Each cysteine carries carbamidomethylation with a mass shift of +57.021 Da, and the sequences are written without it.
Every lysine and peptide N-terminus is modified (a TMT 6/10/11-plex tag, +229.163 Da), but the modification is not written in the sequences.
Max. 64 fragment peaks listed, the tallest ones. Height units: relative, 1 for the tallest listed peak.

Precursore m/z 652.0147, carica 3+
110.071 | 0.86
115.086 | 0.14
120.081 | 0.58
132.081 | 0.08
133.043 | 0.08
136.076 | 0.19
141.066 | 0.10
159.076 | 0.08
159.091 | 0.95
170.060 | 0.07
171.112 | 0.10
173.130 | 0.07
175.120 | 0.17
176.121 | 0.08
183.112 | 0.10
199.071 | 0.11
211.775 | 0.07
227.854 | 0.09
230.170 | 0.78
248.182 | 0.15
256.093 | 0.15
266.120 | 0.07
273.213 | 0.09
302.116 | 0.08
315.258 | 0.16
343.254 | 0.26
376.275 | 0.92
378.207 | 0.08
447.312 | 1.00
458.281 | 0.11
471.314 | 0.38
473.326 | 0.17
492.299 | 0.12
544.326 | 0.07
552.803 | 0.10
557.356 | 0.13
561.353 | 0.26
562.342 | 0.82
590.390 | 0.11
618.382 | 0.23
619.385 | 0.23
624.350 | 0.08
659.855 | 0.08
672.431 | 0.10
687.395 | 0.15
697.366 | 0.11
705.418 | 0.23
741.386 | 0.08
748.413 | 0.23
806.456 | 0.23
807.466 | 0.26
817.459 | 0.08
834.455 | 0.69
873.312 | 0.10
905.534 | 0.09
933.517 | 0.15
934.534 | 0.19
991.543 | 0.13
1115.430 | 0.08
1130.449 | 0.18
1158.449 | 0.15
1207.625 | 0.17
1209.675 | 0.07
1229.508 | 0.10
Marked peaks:
y1+ +K	376.28
y2+ +A	447.31
y3+ +D	562.34
y4+ +W	748.41
b1+ +L	343.25
b2+ +Q	471.31
b3+ +F	618.38
b4+ +S	705.42
b5+ +E	834.46
b6+ +V	933.52
y3-H2O+	544.33
b4-H2O+	687.40
a1+	315.26
a3+	590.39
a5+	806.46
a6+	905.53
GT-H2O internal	141.07
GT internal	159.08
imm. F	120.08
imm. W	159.09
whole tag	230.17
Best candidate: LQFSEVGTDWDAK, 99%
Molecular formula: C83[13C]8H138N18[15N]2O27
Explained intensity: 58%
Bond coverage: 10 of 12
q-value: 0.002
Protein match: Xylosyltransferase 1 (XYLT1, Q86Y38)
Neutral mass: 1953.022 Da
Residues the ladder does not order: G7-D9

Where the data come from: Origin (species): Homo sapiens. Recorded for this sample: material: vitreous humor. Digestion protease: trypsin. For these measurements the instrument was Orbitrap Exploris 480 and fragmentation was done by HCD.